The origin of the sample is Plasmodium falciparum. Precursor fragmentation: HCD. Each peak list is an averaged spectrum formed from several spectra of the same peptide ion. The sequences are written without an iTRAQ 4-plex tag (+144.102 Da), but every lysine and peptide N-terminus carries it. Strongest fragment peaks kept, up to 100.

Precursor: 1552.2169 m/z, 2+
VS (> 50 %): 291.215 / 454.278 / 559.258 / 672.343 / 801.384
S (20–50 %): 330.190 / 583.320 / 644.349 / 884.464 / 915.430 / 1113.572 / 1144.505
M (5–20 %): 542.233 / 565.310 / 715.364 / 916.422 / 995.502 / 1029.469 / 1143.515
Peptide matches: {"GQDNLENNNQVNNNYDTQGIMEYK": 0.99}
Molecular formula: C123[13C]6H199N37[15N]2O48S
Monoisotopic mass: 3102.4192 Da
Share of listed intensity explained: 97%
Residues whose order the peaks leave open: G1-Q2, D3-N4, Q10-D16, T17-Q18, G19-M21
Annotated peaks: 291.215 = y1; 330.190 = b2; 454.278 = y2; 542.233 = b4-NH3; 559.258 = b4; 565.310 = y3-H2O; 583.320 = y3; 644.349 = a5; 672.343 = b5; 801.384 = b6; 884.464 = y6; 915.430 = b7; 916.422 = b7 iso1; 995.502 = y7-NH3; 1029.469 = b8; 1113.572 = y8; 1143.515 = b9; 1144.505 = b9 iso1